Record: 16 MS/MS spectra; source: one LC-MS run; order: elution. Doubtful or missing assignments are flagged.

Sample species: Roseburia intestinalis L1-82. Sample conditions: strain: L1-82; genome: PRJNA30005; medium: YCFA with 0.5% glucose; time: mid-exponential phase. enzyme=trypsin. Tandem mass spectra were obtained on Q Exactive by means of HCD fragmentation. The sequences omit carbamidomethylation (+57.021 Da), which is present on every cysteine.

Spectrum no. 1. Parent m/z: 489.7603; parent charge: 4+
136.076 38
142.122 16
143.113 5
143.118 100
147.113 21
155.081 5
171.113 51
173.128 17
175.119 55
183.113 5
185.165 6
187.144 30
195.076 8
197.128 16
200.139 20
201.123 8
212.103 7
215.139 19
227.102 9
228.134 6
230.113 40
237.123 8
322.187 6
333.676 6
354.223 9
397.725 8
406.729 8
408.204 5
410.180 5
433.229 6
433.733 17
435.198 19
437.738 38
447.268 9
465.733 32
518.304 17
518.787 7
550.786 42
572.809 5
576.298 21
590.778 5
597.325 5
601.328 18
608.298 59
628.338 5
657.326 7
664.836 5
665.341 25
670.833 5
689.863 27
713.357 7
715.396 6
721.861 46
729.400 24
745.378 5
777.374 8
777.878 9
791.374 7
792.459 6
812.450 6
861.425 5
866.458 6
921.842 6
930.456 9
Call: AVITQNIDGLHQM(+15.99)AGSKR with an M+1 precursor (confidence 98%)
Explained intensity: 67%
Residues whose order the peaks leave open: A1-V2, I3-Q5, G9-L10, H11-Q12, G15-K17
Assigned peaks:
143.118  a2
171.113  b2
175.119  y1
187.144  internal-IT-28
197.128  internal-IT-18
200.139  internal-NI-28
212.103  internal-TQ-18
215.139  internal-IT
228.134  internal-NI
230.113  internal-TQ
433.733  y8-64^2
447.268  y4
465.733  y8^2
518.304  y5
518.787  y10-64^2
550.786  y10^2
572.809  b11-18^2
576.298  y11-64^2
608.298  y11^2
664.836  y12^2
665.341  y6
689.863  y13-64^2
721.861  y13^2
729.400  y7-64
777.374  y14-17^2
777.878  y14-17^2 iso1
866.458  y8-64
930.456  y8

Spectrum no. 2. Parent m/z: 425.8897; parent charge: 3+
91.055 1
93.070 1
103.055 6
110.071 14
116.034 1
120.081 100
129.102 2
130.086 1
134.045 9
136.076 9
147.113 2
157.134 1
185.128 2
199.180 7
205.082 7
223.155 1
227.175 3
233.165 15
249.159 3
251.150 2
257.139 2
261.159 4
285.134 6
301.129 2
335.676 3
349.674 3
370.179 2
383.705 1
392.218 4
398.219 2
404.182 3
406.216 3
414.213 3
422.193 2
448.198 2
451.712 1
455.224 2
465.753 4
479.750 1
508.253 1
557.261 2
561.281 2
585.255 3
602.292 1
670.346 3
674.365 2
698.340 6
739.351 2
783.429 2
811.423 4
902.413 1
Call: FLLYHFHIAD (confidence 99%)
Precursor mass error: +1.9 ppm
Explained intensity: 80%
Specificity: one end was not made by the enzyme
Residues whose order the peaks leave open: F1-L2
Assigned peaks:
110.071  imm(H)
116.034  y1-18
120.081  imm(F)
134.045  y1
136.076  imm(Y)
157.134  internal-IA-28
185.128  internal-IA
199.180  internal-LL-28
205.082  y2
223.155  internal-HI-28
227.175  internal-LL
233.165  a2
251.150  internal-HI
257.139  internal-HF-28
261.159  b2
285.134  internal-HF
301.129  internal-YH
370.179  y6^2
398.219  internal-FHI
414.213  internal-LYH
422.193  internal-HFH
448.198  internal-YHF
451.712  y7^2
455.224  y4
479.750  b7^2
508.253  y8^2
561.281  internal-LYHF
585.255  internal-YHFH
602.292  y5
674.365  b5
739.351  y6
902.413  y7

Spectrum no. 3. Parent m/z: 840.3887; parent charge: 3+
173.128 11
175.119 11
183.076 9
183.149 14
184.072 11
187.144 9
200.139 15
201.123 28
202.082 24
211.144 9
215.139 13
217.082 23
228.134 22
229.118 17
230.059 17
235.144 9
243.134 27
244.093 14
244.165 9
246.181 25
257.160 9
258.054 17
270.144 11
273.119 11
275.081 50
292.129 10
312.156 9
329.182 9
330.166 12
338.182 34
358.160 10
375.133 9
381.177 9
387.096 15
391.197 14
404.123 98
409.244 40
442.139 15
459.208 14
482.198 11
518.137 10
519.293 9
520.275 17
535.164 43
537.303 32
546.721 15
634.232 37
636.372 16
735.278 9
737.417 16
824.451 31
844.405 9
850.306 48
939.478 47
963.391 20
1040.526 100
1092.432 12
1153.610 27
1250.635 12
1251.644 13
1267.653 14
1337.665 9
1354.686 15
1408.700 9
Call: CNEMVTDLEASNLTDSTVQYVK with an M+2 precursor (confidence 99%)
Explained intensity: 85%
Residues whose order the peaks leave open: C1-N2, V21-K22
Assigned peaks:
173.128  internal-VT-28
184.072  internal-SN-18
187.144  internal-LT-28
200.139  internal-NL-28
201.123  internal-VT
202.082  internal-SN
215.139  internal-LT
217.082  internal-TD
228.134  internal-NL
229.118  internal-DL
243.134  internal-LE
244.093  internal-NE
246.181  y2
258.054  b2-17
273.119  internal-ASN
275.081  b2
292.129  internal-QY
312.156  internal-TDL-18
329.182  internal-NLT
330.166  internal-TDL
358.160  internal-DLE
375.133  internal-NEM
387.096  b3-17
391.197  internal-VQY
404.123  b3
409.244  y3
459.208  internal-TDLE
518.137  b4-17
519.293  y4-18
520.275  y4-17
535.164  b4
537.303  y4
634.232  b5
636.372  y5
735.278  b6
737.417  y6
824.451  y7
850.306  b7
939.478  y8
963.391  b8
1040.526  y9
1092.432  b9
1153.610  y10
1250.635  y11-17
1251.644  y11-17 iso1
1267.653  y11
1337.665  y12-17
1354.686  y12
1408.700  y13-17

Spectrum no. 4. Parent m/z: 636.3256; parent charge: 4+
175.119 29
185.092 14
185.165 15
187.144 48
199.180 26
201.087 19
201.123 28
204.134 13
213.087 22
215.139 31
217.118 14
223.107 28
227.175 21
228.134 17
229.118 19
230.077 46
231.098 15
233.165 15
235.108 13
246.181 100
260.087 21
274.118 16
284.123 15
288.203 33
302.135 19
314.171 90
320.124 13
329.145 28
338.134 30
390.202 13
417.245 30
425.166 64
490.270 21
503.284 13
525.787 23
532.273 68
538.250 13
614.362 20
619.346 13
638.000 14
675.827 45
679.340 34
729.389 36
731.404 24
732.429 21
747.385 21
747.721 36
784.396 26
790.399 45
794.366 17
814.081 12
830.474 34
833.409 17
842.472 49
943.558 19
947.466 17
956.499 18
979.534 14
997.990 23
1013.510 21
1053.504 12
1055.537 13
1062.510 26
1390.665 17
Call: TAETLDWLREFEAHIDRPDVK with an M+1 precursor (confidence 99%)
Explained intensity: 26%
Residues whose order the peaks leave open: T4-L5, D6-E12, R17-D19, V20-K21
Assigned peaks:
246.181  y2
284.123  b3-18
302.135  b3
490.270  y8^2
525.787  y9^2
614.362  y5
729.389  y6
747.385  y18^3
747.721  y18^3 iso1
790.399  y19^3
814.081  y20^3
842.472  y7
979.534  y8
1013.510  y16^2

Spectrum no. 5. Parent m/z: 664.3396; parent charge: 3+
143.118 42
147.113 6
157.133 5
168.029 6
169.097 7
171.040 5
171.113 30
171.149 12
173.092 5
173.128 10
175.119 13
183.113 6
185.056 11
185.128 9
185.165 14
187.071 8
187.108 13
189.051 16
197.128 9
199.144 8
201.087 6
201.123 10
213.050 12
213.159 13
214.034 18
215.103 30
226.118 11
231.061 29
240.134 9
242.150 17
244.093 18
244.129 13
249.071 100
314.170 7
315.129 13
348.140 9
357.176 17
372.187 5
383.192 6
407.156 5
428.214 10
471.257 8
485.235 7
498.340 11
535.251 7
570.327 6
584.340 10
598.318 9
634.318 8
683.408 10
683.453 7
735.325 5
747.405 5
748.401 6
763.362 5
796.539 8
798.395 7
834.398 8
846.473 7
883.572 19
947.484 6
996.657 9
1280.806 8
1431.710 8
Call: GLADQLAEYGADKVIVVDD (confidence 99%)
Precursor mass error: +3.7 ppm
Explained intensity: 44%
Specificity: one end was not made by the enzyme
Residues whose order the peaks leave open: G1-L2, A7-E8, Y9-V14, I15-V16
Assigned peaks:
143.118  a2
171.113  b2
231.061  y2-18
242.150  b3
244.093  internal-GAD
249.071  y2
314.170  internal-LAE
315.129  internal-ADQ
348.140  y3
357.176  b4
372.187  internal-GADK
407.156  internal-YGAD
428.214  internal-LADQ
485.235  b5
570.327  a6
598.318  b6
798.395  b8
1431.710  b14

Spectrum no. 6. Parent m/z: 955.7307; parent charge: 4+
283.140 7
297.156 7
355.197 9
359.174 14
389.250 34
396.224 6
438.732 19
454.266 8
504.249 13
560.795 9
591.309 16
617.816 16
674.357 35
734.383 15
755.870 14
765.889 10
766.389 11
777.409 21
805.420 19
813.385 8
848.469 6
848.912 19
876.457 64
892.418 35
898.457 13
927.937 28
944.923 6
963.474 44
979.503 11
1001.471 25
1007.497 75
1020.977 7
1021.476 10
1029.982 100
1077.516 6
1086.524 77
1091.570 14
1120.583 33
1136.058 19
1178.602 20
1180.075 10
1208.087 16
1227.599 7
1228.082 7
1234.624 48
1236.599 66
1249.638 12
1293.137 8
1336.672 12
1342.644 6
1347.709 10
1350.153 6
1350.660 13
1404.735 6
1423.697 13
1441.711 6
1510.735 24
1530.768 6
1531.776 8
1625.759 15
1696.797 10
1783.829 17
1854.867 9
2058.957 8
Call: TRLSFEAAMLNLGGSVLGFASADSSSASKGESVSDTIR with an M+1 precursor (confidence 99%)
Explained intensity: 92%
Residues whose order the peaks leave open: T1-E6, G14-S15, G30-E31, S32-V33, S34-D35, T36-R38
Assigned peaks:
359.174  internal-MLN
389.250  y3
438.732  b8^2
504.249  b9^2
560.795  b10^2
591.309  y5
617.816  b11^2
674.357  b12^2
734.383  b6
755.870  y15^2
765.889  b15-18^2
766.389  b15-17^2
777.409  y7
805.420  b7
813.385  y16^2
876.457  b8
892.418  y18^2
927.937  y19^2
963.474  y9
979.503  a9
1001.471  y20^2
1007.497  b9
1020.977  y21-18^2
1021.476  y21-17^2
1029.982  y21^2
1077.516  y22-18^2
1086.524  y22^2
1091.570  y10
1120.583  b10
1136.058  y23^2
1178.602  y11
1208.087  y25^2
1227.599  y26-18^2
1228.082  y26-17^2
1234.624  b11
1236.599  y26^2
1249.638  y12
1293.137  y27^2
1336.672  y13
1347.709  b12
1350.153  y28^2
1350.660  y28^2 iso1
1404.735  b13
1423.697  y14
1510.735  y15
1530.768  b15-18
1531.776  b15-18 iso1
1625.759  y16
1696.797  y17
1783.829  y18
1854.867  y19
2058.957  y21

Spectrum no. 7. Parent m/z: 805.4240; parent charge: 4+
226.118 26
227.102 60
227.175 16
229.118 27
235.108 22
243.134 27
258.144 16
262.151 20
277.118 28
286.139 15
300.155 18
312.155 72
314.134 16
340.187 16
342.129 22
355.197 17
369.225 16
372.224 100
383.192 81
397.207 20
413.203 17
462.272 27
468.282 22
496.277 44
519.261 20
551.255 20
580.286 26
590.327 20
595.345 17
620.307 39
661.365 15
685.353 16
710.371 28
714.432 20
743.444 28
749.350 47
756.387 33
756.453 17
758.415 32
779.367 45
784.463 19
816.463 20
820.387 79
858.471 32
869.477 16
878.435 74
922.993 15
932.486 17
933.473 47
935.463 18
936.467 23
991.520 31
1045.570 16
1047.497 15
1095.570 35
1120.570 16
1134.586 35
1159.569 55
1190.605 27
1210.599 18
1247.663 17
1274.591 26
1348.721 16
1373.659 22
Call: GIKYPIADFEITPDVAIVDPELAETM(+15.99)PQK with an M+2 precursor (confidence 99%)
Explained intensity: 59%
Residues whose order the peaks leave open: G1-Y4, P5-A7, F9-E10, P13-I17, P20-E21, P27-K29
Assigned peaks:
258.144  y2-17
286.139  internal-DVA
300.155  internal-IAD
312.155  internal-PDV
314.134  internal-TPD
340.187  internal-PEL
342.129  internal-DPE
355.197  y3-17
372.224  y3
383.192  internal-PDVA
397.207  internal-PIAD
413.203  internal-TPDV
462.272  b4
496.277  internal-PDVAI
519.261  y4
580.286  y10^2
595.345  internal-PDVAIV
620.307  y5
685.353  y6-64
743.444  b7
749.350  y6
756.387  y7-64
820.387  y7
858.471  b8
869.477  y8-64
933.473  y8
1095.570  y10-64
1134.586  b10
1159.569  y10
1210.599  y11-64
1247.663  b11
1274.591  y11
1348.721  b12
1373.659  y12

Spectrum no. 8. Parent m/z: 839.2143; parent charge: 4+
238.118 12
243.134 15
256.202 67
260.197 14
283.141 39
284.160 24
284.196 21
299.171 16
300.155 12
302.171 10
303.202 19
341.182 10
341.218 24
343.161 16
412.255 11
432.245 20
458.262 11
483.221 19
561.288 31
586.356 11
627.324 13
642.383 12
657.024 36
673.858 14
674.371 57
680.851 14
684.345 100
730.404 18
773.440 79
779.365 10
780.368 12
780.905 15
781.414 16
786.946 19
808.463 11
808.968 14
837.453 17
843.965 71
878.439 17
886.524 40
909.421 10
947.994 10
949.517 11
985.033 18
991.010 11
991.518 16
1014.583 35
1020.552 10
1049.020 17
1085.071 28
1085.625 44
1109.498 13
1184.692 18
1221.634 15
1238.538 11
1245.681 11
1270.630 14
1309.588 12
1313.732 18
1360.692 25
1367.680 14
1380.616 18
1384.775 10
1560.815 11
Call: KLTDKPFGVNVM(+15.99)LLNPNAAEVAQIVIEEGVK with an M+1 precursor (confidence 99%)
Explained intensity: 55%
Residues whose order the peaks leave open: K1-D4, P6-M12, P16-N17, G29-K31
Assigned peaks:
243.134  internal-IE
283.141  internal-PNA
299.171  internal-VAQ
300.155  internal-AEV
303.202  y3
341.182  internal-DKP
341.218  internal-LLN
412.255  internal-VAQI
432.245  y4
458.262  b4
483.221  internal-PNAAE
561.288  y5
586.356  b5
657.024  b18^3
673.858  b12^2
674.371  y6
730.404  b13^2
773.440  y7
786.946  b14^2
843.965  b15^2
886.524  y8
949.517  b17^2
985.033  b18^2
1014.583  y9
1020.552  b19^2
1085.071  b20^2
1085.625  y10
1184.692  y11
1313.732  y12
1384.775  y13

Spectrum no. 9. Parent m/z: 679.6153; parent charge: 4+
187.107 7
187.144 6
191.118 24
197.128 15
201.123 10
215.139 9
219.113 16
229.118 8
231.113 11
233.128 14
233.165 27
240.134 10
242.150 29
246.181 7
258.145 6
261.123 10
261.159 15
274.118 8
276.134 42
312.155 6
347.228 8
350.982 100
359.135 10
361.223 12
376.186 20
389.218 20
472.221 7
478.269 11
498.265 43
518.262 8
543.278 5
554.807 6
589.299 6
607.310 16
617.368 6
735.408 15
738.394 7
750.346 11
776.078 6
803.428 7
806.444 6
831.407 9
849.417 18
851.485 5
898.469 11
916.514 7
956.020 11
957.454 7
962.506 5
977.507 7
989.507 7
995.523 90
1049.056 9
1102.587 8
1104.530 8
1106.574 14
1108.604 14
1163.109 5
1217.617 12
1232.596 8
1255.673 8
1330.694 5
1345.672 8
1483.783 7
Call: IGAFLDWGLEKDLFLPYKEMTVK with an M+2 precursor (confidence 99%)
Explained intensity: 67%
Residues whose order the peaks leave open: I1-A3, G8-E10, V22-K23
Assigned peaks:
191.118  internal-AF-28
201.123  internal-TV
219.113  internal-AF
229.118  internal-LD
233.128  internal-PY-28
233.165  internal-FL-28
240.134  internal-EK-18
242.150  b3
246.181  y2
258.145  internal-EK
261.123  internal-PY
261.159  internal-FL
276.134  internal-GAF
347.228  y3
359.135  internal-DWG
361.223  a4
376.186  internal-FLD
389.218  b4
472.221  internal-LDWG
478.269  y4
498.265  y8^2
518.262  internal-PYKE
554.807  y9^2
589.299  y5-18
607.310  y5
735.408  y6
750.346  internal-PYKEMT
806.444  y13^2
898.469  y7
956.020  y16^2
977.507  y8-18
995.523  y8
1049.056  y17^2
1106.574  y18^2
1108.604  y9
1163.109  y19^2
1255.673  y10
1345.672  b12
1483.783  y12

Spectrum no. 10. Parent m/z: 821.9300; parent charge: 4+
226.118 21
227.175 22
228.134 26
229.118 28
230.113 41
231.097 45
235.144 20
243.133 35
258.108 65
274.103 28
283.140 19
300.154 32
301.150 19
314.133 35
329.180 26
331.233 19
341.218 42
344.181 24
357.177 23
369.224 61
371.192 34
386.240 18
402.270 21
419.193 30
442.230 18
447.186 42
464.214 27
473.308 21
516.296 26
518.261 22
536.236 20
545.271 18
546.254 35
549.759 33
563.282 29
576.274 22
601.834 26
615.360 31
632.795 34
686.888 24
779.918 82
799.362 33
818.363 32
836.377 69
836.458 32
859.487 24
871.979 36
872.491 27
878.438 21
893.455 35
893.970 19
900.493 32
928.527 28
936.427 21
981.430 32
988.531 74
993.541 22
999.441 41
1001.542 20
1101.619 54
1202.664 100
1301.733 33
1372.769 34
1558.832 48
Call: QTAYVSADYVTTELALGEAVTIEEEKAALAK (confidence 99%)
Precursor mass error: +6.0 ppm
Explained intensity: 65%
Specificity: one end was not made by the enzyme
Residues whose order the peaks leave open: Q1-T2, S6-D8, V10-E13, G17-E18, E24-K26, L29-K31
Assigned peaks:
230.113  b2
231.097  internal-TE
243.133  internal-EL
258.108  internal-GEA
274.103  internal-SAD
283.140  b3-18
300.154  internal-LGE
301.150  b3
329.180  internal-EKA
331.233  y3
344.181  internal-TEL
357.177  internal-GEAV
371.192  internal-ALGE
402.270  y4
447.186  b4-17
464.214  b4
473.308  y5
545.271  b5-18
546.254  b5-17
563.282  b5
601.834  y11^2
686.888  y13^2
779.918  y15^2
818.363  b8-18
836.377  b8
836.458  y16^2
859.487  y8
871.979  y17^2
928.527  y18^2
981.430  b9-18
988.531  y9
999.441  b9
1101.619  y10
1202.664  y11
1301.733  y12
1372.769  y13
1558.832  y15

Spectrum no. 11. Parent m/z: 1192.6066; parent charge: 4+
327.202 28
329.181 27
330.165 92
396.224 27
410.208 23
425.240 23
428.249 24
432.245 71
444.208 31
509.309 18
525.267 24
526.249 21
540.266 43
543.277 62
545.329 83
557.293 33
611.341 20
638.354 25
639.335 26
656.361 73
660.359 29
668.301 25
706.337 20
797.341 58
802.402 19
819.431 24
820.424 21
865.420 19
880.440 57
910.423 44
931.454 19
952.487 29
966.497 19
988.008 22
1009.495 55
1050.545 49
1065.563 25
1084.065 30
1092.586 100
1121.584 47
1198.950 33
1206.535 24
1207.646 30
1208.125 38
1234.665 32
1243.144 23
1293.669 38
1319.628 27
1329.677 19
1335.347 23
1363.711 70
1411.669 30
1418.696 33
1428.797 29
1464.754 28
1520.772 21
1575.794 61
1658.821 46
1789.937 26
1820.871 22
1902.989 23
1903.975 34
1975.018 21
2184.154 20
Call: KPRLEWRSHGNILYSNWLNYYVYQTTPYEFIDTAEIVGK with an M+3 precursor (confidence 30%); KPRLEWRSHGN(+0.98)ILYSNWLNYYVYQTTPYEFIDTAEIVGK with an M+2 precursor (confidence 10%); KPRLEWRSHGNILYSN(+0.98)WLNYYVYQTTPYEFIDTAEIVGK with an M+2 precursor (confidence 10%); KPRLEWRSHGNILYSNWLN(+0.98)YYVYQTTPYEFIDTAEIVGK with an M+2 precursor (confidence 10%)
The extra dalton could be deamidation or an isotope peak.
Assigned peaks, assuming the first:
545.329  y5
988.008  y17^2
1092.586  y10
1464.754  y13-17

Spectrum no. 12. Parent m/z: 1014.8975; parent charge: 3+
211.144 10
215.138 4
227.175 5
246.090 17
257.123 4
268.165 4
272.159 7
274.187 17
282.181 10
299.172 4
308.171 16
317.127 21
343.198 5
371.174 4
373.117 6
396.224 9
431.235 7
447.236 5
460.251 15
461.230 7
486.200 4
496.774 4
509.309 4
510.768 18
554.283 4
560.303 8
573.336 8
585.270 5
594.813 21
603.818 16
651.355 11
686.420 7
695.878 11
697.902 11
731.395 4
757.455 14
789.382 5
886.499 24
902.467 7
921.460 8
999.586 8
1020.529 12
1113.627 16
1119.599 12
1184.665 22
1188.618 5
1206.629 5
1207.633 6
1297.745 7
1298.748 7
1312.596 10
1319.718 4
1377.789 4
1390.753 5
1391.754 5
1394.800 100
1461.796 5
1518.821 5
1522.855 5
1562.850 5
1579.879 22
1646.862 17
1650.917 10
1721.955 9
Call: GHLKPDCIVVSIAAGQPIANIEALLGEVR with an M+2 precursor (confidence 99%)
Explained intensity: 85%
Residues whose order the peaks leave open: G1-L3, K4-I8, G26-E27, V28-R29
Assigned peaks:
211.144  internal-PI
227.175  internal-LL
257.123  internal-AGQ
272.159  internal-SIA
274.187  y2
282.181  internal-PIA
299.172  internal-IAN
308.171  b3
343.198  internal-SIAA
373.117  internal-PDC
396.224  internal-GQPI
460.251  y4
461.230  b8^2
486.200  internal-PDCI
509.309  internal-PIANI
510.768  b9^2
560.303  b10^2
573.336  y5
585.270  internal-PDCIV
594.813  b11-18^2
603.818  b11^2
651.355  b12-18^2
686.420  y6
695.878  b13^2
697.902  y13^2
731.395  b14^2
757.455  y7
886.499  y8
921.460  b8
999.586  y9
1020.529  b9
1113.627  y10
1119.599  b10
1184.665  y11
1188.618  b11-18
1206.629  b11
1207.633  b11 iso1
1297.745  y12
1298.748  y12 iso1
1319.718  b12
1390.753  b13
1391.754  b13 iso1
1394.800  y13
1461.796  b14
1518.821  b15
1522.855  y14
1562.850  y15-17
1579.879  y15
1646.862  b16
1650.917  y16
1721.955  y17

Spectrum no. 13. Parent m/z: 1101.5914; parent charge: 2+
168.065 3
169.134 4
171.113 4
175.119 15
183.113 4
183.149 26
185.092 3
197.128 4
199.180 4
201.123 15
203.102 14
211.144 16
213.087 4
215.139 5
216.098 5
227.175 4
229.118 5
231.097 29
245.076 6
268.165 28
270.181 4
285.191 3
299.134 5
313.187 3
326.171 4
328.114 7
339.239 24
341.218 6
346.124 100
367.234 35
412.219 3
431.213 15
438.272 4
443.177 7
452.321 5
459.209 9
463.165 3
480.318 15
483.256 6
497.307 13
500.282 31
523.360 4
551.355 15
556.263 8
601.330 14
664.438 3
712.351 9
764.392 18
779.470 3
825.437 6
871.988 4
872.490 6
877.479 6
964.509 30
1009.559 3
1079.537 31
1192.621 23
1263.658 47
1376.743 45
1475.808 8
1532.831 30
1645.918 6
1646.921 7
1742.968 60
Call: TEDIPIGVIAIDSIYTPVER with an M+1 precursor (confidence 99%)
Explained intensity: 87%
Residues whose order the peaks leave open: T1-E2, P17-E19
Assigned peaks:
169.134  internal-PV-28
171.113  internal-IG
175.119  y1
183.113  internal-SI-18
183.149  internal-IP-28
197.128  internal-PV
201.123  internal-SI
203.102  a2
211.144  internal-IP
213.087  b2-18
229.118  internal-DI
231.097  b2
245.076  internal-ED
268.165  internal-PIG
270.181  internal-IGV
326.171  internal-DIP
328.114  b3-18
341.218  internal-GVIA
346.124  b3
367.234  internal-PIGV
431.213  a4
459.209  b4
480.318  internal-PIGVI
483.256  y4-17
500.282  y4
551.355  internal-PIGVIA
556.263  b5
601.330  y5
764.392  y6
825.437  b8
871.988  y16^2
872.490  y16^2 iso1
877.479  y7
964.509  y8
1009.559  b10
1079.537  y9
1192.621  y10
1263.658  y11
1376.743  y12
1475.808  y13
1532.831  y14
1645.918  y15
1646.921  y15 iso1
1742.968  y16

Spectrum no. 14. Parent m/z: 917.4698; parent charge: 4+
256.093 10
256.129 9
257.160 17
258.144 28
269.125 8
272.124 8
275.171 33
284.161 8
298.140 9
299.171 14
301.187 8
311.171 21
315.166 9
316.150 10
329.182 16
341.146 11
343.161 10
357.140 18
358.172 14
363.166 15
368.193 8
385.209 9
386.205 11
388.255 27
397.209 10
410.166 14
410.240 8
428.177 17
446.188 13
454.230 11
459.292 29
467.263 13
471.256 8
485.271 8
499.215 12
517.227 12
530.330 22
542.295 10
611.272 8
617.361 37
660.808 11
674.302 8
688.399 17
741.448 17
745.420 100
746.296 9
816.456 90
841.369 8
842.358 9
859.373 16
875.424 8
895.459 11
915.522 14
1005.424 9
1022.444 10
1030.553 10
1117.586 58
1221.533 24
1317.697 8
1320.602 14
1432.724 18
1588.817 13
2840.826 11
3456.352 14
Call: GDTTAANDIYAQVVSQIGGTIGVDSISDVAGASAAIQK with an M+3 precursor (confidence 98%)
Explained intensity: 79%
Residues whose order the peaks leave open: G1-A5, N7-D8, A11-Q12, V14-I21, G22-V23, S25-I26, Q37-K38
Assigned peaks:
256.093  b3-18
257.160  y2-18
258.144  y2-17
272.124  internal-GVD
275.171  y2
298.140  internal-DSI-18
299.171  internal-AQV
311.171  internal-SQI-18
315.166  internal-VSQ
316.150  internal-DSI
329.182  internal-SQI
343.161  internal-NDI
357.140  b4-18
358.172  internal-TAAN
363.166  internal-YAQ
385.209  internal-IGVD
386.205  internal-SQIG
388.255  y3
428.177  b5-18
446.188  b5
459.292  y4
499.215  b6-18
517.227  b6
530.330  y5
617.361  y6
688.399  y7
745.420  y8
746.296  b8
816.456  y9
841.369  b9-18
842.358  b9-17
859.373  b9
915.522  y10
1005.424  b10-17
1022.444  b10
1030.553  y11
1117.586  y12
1221.533  b12
1317.697  y14
1320.602  b13
1432.724  y15
1588.817  y17

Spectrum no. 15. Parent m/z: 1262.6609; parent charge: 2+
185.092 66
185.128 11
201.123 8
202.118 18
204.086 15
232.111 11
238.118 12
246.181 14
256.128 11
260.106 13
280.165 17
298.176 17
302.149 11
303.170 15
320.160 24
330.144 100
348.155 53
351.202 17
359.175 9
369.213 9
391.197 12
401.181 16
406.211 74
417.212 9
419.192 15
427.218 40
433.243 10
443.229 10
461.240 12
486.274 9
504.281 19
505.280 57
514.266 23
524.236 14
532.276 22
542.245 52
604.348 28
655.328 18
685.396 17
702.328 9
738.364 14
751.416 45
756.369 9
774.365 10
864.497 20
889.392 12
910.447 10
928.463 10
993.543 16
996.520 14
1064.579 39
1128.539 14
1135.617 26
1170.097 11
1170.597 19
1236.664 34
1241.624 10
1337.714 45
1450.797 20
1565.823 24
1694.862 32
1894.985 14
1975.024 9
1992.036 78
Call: IAPSYPSLEDLTTAAEIFVVCVK with an M+1 precursor (confidence 99%)
Explained intensity: 81%
Residues whose order the peaks leave open: I1-A2, P3-S4, S7-L8, V22-K23
Assigned peaks:
185.092  internal-PS
185.128  b2
201.123  internal-SL
232.111  internal-VC-28
238.118  internal-APS-18
246.181  y2
256.128  internal-APS
260.106  internal-VC
280.165  internal-PSL-18
298.176  internal-PSL
330.144  internal-PSY-18
348.155  internal-PSY
351.202  b4-18
359.175  internal-VVC
369.213  b4
406.211  y3
419.192  internal-APSY
427.218  internal-PSLE
461.240  internal-YPSL
504.281  a5
505.280  y4
514.266  b5-18
532.276  b5
542.245  internal-PSLED
604.348  y5
655.328  internal-PSLEDL
751.416  y6
864.497  y7
993.543  y8
996.520  y18^2
1064.579  y9
1135.617  y10
1170.097  y21^2
1170.597  y21^2 iso1
1236.664  y11
1337.714  y12
1450.797  y13
1565.823  y14
1694.862  y15
1894.985  y17
1975.024  y18-17
1992.036  y18

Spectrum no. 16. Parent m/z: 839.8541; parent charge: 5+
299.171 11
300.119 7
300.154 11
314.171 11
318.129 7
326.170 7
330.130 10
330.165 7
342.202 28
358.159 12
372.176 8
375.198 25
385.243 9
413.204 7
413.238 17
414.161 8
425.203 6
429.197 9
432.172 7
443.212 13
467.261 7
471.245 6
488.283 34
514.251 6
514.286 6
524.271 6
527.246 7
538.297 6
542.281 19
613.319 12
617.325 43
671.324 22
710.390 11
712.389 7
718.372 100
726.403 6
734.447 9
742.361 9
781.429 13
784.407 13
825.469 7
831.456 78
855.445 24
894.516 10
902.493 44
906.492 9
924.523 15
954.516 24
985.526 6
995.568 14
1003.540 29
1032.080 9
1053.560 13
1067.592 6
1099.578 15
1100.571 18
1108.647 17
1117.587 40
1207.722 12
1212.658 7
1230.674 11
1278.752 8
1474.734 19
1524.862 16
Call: LEVAEEIAVLTISRPAALNALNSETLDELNTALTEIEAR with an M+2 precursor (confidence 75%); LEVAEEIAVLTISRPAALN(+0.98)ALNSETLDELNTALTEIEAR with an M+1 precursor (confidence 15%); LEVAEEIAVLTISRPAALNALN(+0.98)SETLDELNTALTEIEAR with an M+1 precursor (confidence 5%)
The extra dalton could be deamidation or an isotope peak.
Assigned peaks, assuming the first:
299.171  internal-ALN
300.119  internal-SET-18
300.154  internal-EVA
314.171  internal-EIA
318.129  internal-SET
330.130  internal-AEE
330.165  internal-TLD
342.202  b3
358.159  internal-LDE
372.176  internal-EEI
375.198  y3
385.243  a4
413.238  b4
429.197  internal-EVAE
432.172  internal-NSET
443.212  internal-AEEI
467.261  internal-PAALN
471.245  internal-LDEL
488.283  y4
514.286  a5
524.271  b5-18
538.297  internal-PAALNA
542.281  b5
617.325  y5
671.324  b6
718.372  y6
784.407  b7
831.456  y7
855.445  b8
902.493  y8
954.516  b9
985.526  y9-18
1003.540  y9
1067.592  b10
1099.578  y10-18
1117.587  y10
1212.658  y11-18
1230.674  y11
1474.734  y13
1524.862  b14